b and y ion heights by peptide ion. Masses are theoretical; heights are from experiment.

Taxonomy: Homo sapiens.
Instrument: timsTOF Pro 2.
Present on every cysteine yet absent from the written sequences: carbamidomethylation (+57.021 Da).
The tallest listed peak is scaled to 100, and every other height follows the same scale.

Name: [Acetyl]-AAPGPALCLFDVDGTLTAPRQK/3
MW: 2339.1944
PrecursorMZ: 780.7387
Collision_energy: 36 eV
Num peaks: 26
339.166 61 b4
407.251 100 y7^2
457.775 82 y8^2
486.285 87 y9^2
528.325 78 y4
543.799 74 y10^2
593.333 59 y11^2
599.362 41 y5
650.846 44 y12^2
700.410 92 y6
724.381 32 y13^2
780.371 77 b8
780.923 6 y14^2
813.494 57 y7
860.938 66 y15^2
893.455 79 b9
914.542 34 y8
917.480 89 y16^2
971.563 53 y9
1001.525 75 y18^2
1030.036 72 y19^2
1078.562 58 y20^2
1086.590 62 y10
1185.659 60 y11
1300.686 21 y12
1447.754 8 y13

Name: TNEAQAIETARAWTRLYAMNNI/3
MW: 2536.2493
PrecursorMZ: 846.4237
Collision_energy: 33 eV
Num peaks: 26
216.098 51 b2
345.140 60 b3
416.178 24 b4
491.228 22 y4
544.236 40 b5
562.265 80 y5
615.273 25 b6
628.815 100 b12^2
725.329 34 y6
728.357 50 b7
840.936 65 y14^2
850.429 43 b15^2
857.400 31 b8
905.457 57 y15^2
906.971 48 b16^2
961.999 49 y16^2
988.503 60 b17^2
997.517 76 y17^2
1024.021 38 b18^2
1061.547 45 y18^2
1089.542 47 b19^2
1095.562 32 y9
1097.065 47 y19^2
1146.563 52 b20^2
1161.587 65 y20^2
1203.585 36 b21^2

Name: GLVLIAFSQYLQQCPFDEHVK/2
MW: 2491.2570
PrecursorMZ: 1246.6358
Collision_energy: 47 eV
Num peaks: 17
246.181 64 y2
383.265 100 b4
496.349 54 b5
512.283 75 y4
567.386 60 b6
714.455 69 b7
801.487 52 b8
871.431 62 y7
929.545 51 b9
1031.462 75 y8
1092.609 76 b10
1159.520 50 y9
1287.579 8 y10
1400.663 53 y11
1461.810 34 b13
1621.841 37 b14
1691.785 65 y13

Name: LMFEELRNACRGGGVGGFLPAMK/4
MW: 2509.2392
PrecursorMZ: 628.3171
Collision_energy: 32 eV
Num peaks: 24
223.625 47 y4^2
245.132 33 b2
278.153 41 y2
349.190 59 y3
353.701 49 y6^2
392.200 14 b3
446.243 100 y4
559.327 32 y5
706.396 36 y6
710.845 51 b11^2
763.370 31 b6
763.417 9 y7
767.866 52 b13^2
796.377 52 b14^2
820.439 44 y8
845.911 38 b15^2
874.422 40 b16^2
902.933 50 b17^2
919.471 28 b7
976.467 43 b18^2
976.528 14 y10
995.509 36 y19^2
1033.009 55 b19^2
1090.571 26 y12

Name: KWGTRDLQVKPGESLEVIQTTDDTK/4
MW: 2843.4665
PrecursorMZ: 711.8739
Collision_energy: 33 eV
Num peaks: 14
429.235 100 b7^2
579.262 96 y5
680.310 83 y6
683.883 89 b12^2
808.368 50 y7
848.462 49 b15^2
857.463 70 b7
912.984 72 b16^2
921.452 76 y8
962.518 68 b17^2
1020.521 90 y9
1084.590 80 b9
1149.563 72 y10
1212.685 37 b10

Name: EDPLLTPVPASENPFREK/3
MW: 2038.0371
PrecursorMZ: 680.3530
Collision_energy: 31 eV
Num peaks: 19
245.077 44 b2
276.155 47 y2
395.714 22 y6^2
455.214 41 b4
460.235 51 y7^2
568.298 48 b5
579.325 26 y4
587.796 100 y10^2
637.330 4 y11^2
669.345 24 b6
676.378 41 y5
685.857 92 y12^2
736.381 90 y13^2
792.923 19 y14^2
849.465 44 y15^2
897.991 39 y16^2
1006.495 21 y8
1174.585 23 y10
1273.654 9 y11

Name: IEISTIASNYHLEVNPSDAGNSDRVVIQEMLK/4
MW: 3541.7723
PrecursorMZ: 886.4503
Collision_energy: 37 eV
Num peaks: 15
243.134 65 b2
356.218 43 b3
544.298 43 b5
615.312 60 b11^2
657.382 54 b6
671.854 65 b12^2
728.419 44 b7
736.375 71 b13^2
780.414 69 y14^2
929.970 38 y17^2
986.991 100 y18^2
1028.005 68 b19^2
1036.526 50 y19^2
1092.557 56 b10
1226.118 47 y22^2

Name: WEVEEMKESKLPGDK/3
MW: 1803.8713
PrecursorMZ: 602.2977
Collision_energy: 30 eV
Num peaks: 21
316.129 18 b2
372.716 20 y7^2
415.198 9 b3
416.214 24 y4
437.237 16 y8^2
501.285 18 y9^2
529.298 9 y5
544.240 9 b4
566.805 17 y10^2
631.326 18 y11^2
657.393 12 y6
673.283 4 b5
695.848 23 y12^2
744.425 8 y7
745.382 100 y13^2
804.323 9 b6
809.903 30 y14^2
873.468 11 y8
1001.563 17 y9
1389.672 6 b11
1390.688 11 y12

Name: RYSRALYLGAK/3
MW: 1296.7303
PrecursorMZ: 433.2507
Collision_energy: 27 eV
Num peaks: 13
282.156 56 b4^2
320.172 72 b2
374.217 52 b6^2
388.255 61 y4
446.274 46 y8^2
455.748 76 b7^2
512.290 69 b8^2
540.801 100 b9^2
563.305 15 b4
576.320 43 b10^2
747.426 38 b6
910.489 29 b7
1080.595 65 b9

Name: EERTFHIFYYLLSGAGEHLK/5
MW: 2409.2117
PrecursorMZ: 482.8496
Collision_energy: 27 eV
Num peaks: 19
260.197 53 y2
356.193 100 y7^2
399.709 68 y8^2
400.688 55 b6^2
457.230 49 b7^2
526.298 57 y4
530.764 76 b8^2
583.320 96 y5
612.296 68 b9^2
654.357 27 y6
663.310 58 b5
693.828 48 b10^2
711.378 49 y7
750.370 58 b11^2
798.410 79 y8
800.369 25 b6
914.457 41 b15^2
1060.521 41 b8
1223.584 28 b9

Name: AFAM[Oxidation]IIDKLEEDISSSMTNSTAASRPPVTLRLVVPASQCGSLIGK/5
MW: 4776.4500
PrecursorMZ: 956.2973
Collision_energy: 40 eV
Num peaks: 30
430.302 75 y4
437.185 30 b4
510.283 52 b9^2
517.334 21 y5
550.269 37 b5
559.287 58 y11^2
574.356 37 y6
574.805 53 b10^2
639.326 36 b11^2
663.353 29 b6
696.839 100 b12^2
734.387 60 y7
778.380 46 b7
796.897 59 b14^2
862.445 60 y8
906.475 21 b8
949.450 52 b17^2
949.477 52 y9
998.075 62 y19^2
1019.559 48 b9
1020.514 42 y10
1046.601 28 y20^2
1056.995 51 b19^2
1100.511 92 b20^2
1117.567 28 y11
1222.072 13 b23^2
1265.588 59 b24^2
1277.645 13 b11
1392.672 57 b12
1505.756 40 b13